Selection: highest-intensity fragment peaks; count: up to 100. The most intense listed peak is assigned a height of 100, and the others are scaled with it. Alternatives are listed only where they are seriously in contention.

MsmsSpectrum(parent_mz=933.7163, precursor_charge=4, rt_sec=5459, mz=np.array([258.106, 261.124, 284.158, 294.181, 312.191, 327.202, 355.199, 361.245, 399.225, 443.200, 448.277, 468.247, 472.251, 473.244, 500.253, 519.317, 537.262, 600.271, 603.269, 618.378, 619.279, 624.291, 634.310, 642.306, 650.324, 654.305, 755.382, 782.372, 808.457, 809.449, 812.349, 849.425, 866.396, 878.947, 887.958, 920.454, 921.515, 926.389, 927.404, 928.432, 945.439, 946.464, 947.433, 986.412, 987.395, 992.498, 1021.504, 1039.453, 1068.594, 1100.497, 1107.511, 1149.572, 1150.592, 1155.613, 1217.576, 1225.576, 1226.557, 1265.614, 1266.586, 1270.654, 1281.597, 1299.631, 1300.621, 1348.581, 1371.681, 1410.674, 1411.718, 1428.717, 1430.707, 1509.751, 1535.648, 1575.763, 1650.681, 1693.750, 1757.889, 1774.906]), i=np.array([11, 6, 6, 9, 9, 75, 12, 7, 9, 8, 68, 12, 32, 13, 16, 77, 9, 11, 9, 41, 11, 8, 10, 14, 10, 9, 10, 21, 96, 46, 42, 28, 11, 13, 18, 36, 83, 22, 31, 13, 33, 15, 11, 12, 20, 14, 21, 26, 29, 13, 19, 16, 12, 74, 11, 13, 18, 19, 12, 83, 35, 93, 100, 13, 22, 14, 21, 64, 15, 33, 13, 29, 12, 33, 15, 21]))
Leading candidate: SGPIYSGAAGHTSLPITSSSSPTFGTDSFLW[Trp->Kynurenin]VASLTK, 40%
Measured neutral mass: 3730.836 Da
Annotated peaks: 294.181 [internal PIT-H2O]; 312.191 [internal PIT]; 327.202 [a4]; 355.199 [b4]; 361.245 [y3]; 399.225 [internal TSLP]; 448.277 [y4]; 500.253 [b5-H2O]; 519.317 [y5]; 618.378 [y6]; 650.324 [b14++]; 755.382 [b16++]; 808.457 [y7]; 849.425 [b18++]; 878.947 [y16-NH3++]; 1068.594 [y9]; 1270.654 [y11]; 1281.597 [b14-H2O]; 1299.631 [b14]; 1411.718 [y13-NH3]; 1428.717 [y13]; 1509.751 [b16]

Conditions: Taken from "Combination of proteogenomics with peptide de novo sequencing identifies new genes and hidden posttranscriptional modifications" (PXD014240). Sample source (organism): Sordaria macrospora. Experimental condition: strain: R19027 (wild type); genotype: wild type; genome: PRJNA391581; material: mycelium; time: 7 days; medium: BMM liquid medium; method: trypsin digestion, pH 8. Protein digestion was performed with trypsin.